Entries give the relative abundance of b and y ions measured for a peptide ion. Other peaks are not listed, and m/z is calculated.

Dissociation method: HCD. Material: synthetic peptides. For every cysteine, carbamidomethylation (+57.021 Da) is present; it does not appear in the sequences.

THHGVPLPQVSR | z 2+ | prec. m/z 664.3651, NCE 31
175.119	108	y1
239.114	341	b2
262.151	47	y2
376.173	212	b3
433.194	73	b4
532.263	234	b5
545.312	478	y10++
586.331	95	y5
613.841	51	y11++
742.399	122	b7
796.468	999	y7
895.536	93	y8
952.557	742	y9
1089.616	417	y10

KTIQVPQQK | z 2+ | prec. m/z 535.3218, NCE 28
147.113	189	y1
230.150	119	b2
275.171	164	y2
343.234	60	b3
398.240	18	b7++
403.230	77	y3
420.751	13	y7++
462.269	15	b8++
471.293	59	b4
500.283	999	y4
570.361	414	b5
599.351	261	y5
667.414	27	b6
727.410	266	y6
795.472	174	b7
840.494	440	y7
923.531	196	b8
941.541	618	y8

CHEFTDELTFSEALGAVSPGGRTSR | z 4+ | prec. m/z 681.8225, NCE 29
175.119	23	y1
365.701	24	y7++
409.217	47	y8++
458.752	91	y9++
494.270	135	y10++
522.781	999	y11++
531.278	19	y16+++
567.232	83	b9++
579.323	412	y12++
614.841	272	y13++
633.343	8	y6
640.766	57	b10++
675.255	60	b5
679.363	178	y14++
684.282	24	b11++
722.879	375	y15++
730.395	16	y7
748.804	31	b12++
784.322	37	b13++
796.413	240	y16++
817.427	23	y8
1133.457	96	b9
1280.525	30	b10